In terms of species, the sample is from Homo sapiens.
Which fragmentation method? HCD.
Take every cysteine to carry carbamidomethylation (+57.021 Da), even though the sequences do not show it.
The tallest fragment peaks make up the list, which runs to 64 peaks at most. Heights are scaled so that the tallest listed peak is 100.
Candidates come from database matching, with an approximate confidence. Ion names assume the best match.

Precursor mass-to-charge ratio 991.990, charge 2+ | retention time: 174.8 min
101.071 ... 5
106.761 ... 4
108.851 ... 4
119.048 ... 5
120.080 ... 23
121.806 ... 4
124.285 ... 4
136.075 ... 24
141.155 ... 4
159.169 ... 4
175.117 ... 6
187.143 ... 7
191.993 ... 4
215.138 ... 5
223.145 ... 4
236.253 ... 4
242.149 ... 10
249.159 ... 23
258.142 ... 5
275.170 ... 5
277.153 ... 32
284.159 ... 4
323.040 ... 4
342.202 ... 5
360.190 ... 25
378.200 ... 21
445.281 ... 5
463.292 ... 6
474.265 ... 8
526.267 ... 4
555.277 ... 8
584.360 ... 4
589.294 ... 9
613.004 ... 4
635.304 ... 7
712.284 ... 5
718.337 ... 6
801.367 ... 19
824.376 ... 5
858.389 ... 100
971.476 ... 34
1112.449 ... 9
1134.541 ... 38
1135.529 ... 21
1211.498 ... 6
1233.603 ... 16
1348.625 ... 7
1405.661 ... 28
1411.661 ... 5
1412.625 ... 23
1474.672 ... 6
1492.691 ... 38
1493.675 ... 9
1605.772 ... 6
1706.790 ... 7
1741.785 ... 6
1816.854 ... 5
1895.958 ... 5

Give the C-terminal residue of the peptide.
Lysine (K)

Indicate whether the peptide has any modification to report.
No.

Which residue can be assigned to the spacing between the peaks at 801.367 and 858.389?
A gap of 57.022 fits glycine (G), residue mass 57.021.

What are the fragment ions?
275.170: y2, 474.265: y4, 589.294: y5, 801.367: y7, 858.389: y8, 971.476: y9, 1134.541: y10, 1233.603: y11, 1348.625: y12, 1405.661: y13, 1492.691: y14, 1605.772: y15, 1706.790: y16, 277.153: b2, 378.200: b3, 258.142: y2-NH3, 1474.672: y14-H2O, 360.190: b3-H2O, 249.159: a2, 187.143: internal TI-CO, 215.138: internal TI, 101.071: immonium Q, 136.075: immonium Y

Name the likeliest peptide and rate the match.
IYTISGDVYIGPDDAQQK, 0.99

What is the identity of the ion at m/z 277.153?
m/z 277.153 is labelled b2, which refers to the first 2 residues (IY), charge 1+.

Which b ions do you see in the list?
b2 and b3.